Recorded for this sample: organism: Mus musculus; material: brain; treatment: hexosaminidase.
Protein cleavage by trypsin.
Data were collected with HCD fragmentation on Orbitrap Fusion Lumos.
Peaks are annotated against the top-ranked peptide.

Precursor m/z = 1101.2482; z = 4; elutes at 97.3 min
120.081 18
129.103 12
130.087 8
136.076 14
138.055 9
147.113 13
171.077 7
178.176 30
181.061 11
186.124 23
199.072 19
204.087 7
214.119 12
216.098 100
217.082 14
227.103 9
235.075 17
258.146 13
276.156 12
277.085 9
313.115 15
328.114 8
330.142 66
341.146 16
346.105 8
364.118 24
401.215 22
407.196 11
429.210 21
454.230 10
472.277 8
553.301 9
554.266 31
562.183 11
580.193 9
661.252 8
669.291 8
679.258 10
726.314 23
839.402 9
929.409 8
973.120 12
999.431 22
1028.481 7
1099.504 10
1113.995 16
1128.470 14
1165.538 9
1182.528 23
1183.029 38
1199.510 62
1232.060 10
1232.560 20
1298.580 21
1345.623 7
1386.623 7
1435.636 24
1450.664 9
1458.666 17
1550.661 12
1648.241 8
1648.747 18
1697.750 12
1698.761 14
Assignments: y1 +K at 147.113, y2 +E at 276.156, y3 +M at 407.196, y4 +F at 554.266, y5 +D at 669.291, y6 +G at 726.314, y7 +L at 839.402, y8 +C[Carbamidomethyl] at 999.431, y9 +E at 1128.470, y10 +A at 1199.510, y11 +V at 1298.580, y12 +H at 1435.636, y13 +D at 1550.661, y20^2 at 1113.995, y21^2 +H at 1182.528, y22^2 +V at 1232.060, y24^2 +NI at 1345.623, y26^2 +PE at 1458.666, y29^2 +YDT at 1648.241, b2 +SQ at 216.098, b3 +N at 330.142, b4 +V at 429.210, y1-H2O at 129.103, y1-NH3 at 130.087, y2-H2O at 258.146, b2-NH3 at 199.072, b3-NH3 at 313.115, a4 at 401.215, int. NV-CO at 186.124, int. NV at 214.119, int. ES at 217.082, int. PE at 227.103, int. SM[Oxidation] at 235.075, int. M[Oxidation]E at 277.085, int. PEN at 341.146, int. SM[Oxidation]E-H2O at 346.105, int. SM[Oxidation]E at 364.118, int. PENI at 454.230, int. PENIV at 553.301, imm(F) at 120.081, imm(Y) at 136.076, y21^2 M+1 at 1183.029, y22^2 M+1 at 1232.560, y29^2 M+1 at 1648.747
Candidates:
* SQNVSM[Oxidation]ESEVYDTPENIVHGSGSQLFDHVAEC[Carbamidomethyl]LGDFMEK 90%
Mods: oxidation on M6 and carbamidomethylation on C32
Theoretical neutral mass: 4400.9148 Da
Precursor mass error: +11.1 ppm
Explained intensity: 81%
Bond coverage: 22 of 38
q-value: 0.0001
Observed mass: 4400.964 Da
Stretches of unproven order: S1-Q2, S5-V10, Y11-T13, P14-E15, N16-I17, G20-F26